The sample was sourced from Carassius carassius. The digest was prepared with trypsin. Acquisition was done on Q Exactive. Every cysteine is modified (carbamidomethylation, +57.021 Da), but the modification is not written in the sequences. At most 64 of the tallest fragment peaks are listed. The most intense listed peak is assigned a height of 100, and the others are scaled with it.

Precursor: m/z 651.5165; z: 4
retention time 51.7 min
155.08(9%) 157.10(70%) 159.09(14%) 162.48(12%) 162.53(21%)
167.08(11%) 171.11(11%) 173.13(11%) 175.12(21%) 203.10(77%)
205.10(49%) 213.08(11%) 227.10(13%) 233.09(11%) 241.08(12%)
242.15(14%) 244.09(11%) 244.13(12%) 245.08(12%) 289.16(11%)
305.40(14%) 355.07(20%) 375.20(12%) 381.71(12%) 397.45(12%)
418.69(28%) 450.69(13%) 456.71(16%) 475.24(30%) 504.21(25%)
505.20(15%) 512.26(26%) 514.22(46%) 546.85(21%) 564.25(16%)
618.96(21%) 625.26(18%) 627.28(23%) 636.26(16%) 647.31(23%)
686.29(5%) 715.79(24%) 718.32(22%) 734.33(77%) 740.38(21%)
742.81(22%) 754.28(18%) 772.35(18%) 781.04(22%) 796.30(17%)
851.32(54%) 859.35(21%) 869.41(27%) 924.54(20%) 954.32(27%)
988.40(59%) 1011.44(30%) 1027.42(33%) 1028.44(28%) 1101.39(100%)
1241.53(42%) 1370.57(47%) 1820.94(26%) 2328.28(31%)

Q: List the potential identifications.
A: KDEMPEEEMNEDQEEIDHAER (99%)

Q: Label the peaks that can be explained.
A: 175.12 y1 | 227.10 b2-17 | 244.09 b4-17^2+ | 244.13 b2 | 375.20 y3 | 504.21 b4 | 512.26 y4 | 625.26 y15^3+ | 627.28 y5 | 740.38 y6 | 742.81 y12^2+ | 859.35 b7 | 869.41 y7 | 988.40 b8 | 1241.53 y10 | 1370.57 y11